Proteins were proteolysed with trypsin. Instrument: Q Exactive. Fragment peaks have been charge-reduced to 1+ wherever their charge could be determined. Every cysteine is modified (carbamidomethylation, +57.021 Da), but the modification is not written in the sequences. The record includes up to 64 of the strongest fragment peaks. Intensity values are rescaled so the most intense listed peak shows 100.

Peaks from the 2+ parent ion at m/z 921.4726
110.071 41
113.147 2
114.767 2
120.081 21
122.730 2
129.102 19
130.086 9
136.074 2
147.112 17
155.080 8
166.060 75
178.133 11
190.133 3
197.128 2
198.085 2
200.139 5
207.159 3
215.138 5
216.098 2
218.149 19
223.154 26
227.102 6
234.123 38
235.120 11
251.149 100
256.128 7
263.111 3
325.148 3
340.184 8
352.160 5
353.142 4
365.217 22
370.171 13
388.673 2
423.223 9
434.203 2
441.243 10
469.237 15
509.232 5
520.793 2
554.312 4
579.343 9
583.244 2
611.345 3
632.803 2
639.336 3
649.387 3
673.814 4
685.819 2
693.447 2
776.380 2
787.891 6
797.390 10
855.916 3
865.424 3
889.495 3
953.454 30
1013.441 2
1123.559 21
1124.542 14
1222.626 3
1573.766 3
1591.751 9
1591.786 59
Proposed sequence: IHPGTNVGIGSDDTLFAK
Estimated confidence: fairly high, 90%
Competing matches: none found
Modified residues: none; Molecular formula: C81H128N22O27; Calculated monoisotopic mass: 1840.9319 Da; Precursor mass error: -0.7 ppm; Cleavages seen: 8 of 17; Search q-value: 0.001; Measured neutral mass: 1840.931 Da
Labelled peaks:
110.071 41 Imm-H
113.147 2 ?
114.767 2 ?
120.081 21 Imm-F
122.730 2 ?
129.102 19 y1-H2O
130.086 9 y1-NH3
136.074 2 ?
147.112 17 y1
155.080 8 internal PG
166.060 75 ?
178.133 11 ?
190.133 3 ?
197.128 2 internal TL-H2O
198.085 2 internal TN-H2O
200.139 5 y2-H2O
207.159 3 ?
215.138 5 internal TL
216.098 2 internal TN
218.149 19 y2
223.154 26 a2
227.102 6 ?
234.123 38 ?
235.120 11 internal HP
251.149 100 b2
256.128 7 internal PGT
263.111 3 ?
325.148 3 ?
340.184 8 ?
352.160 5 ?
353.142 4 ?
365.217 22 y3
370.171 13 internal PGTN
388.673 2 ?
423.223 9 ?
434.203 2 ?
441.243 10 ?
469.237 15 internal PGTNV
509.232 5 ?
520.793 2 ?
554.312 4 ?
579.343 9 y5
583.244 2 ?
611.345 3 ?
632.803 2 ?
639.336 3 ?
649.387 3 ?
673.814 4 b14-H2O 2+
685.819 2 ?
693.447 2 ?
776.380 2 ?
787.891 6 y16-NH3 2+
797.390 10 ?
855.916 3 y17-H2O 2+
865.424 3 ?
889.495 3 ?
953.454 30 y9
1013.441 2 ?
1123.559 21 y11
1124.542 14 ?
1222.626 3 y12
1573.766 3 y16-H2O
1591.751 9 ?
1591.786 59 y16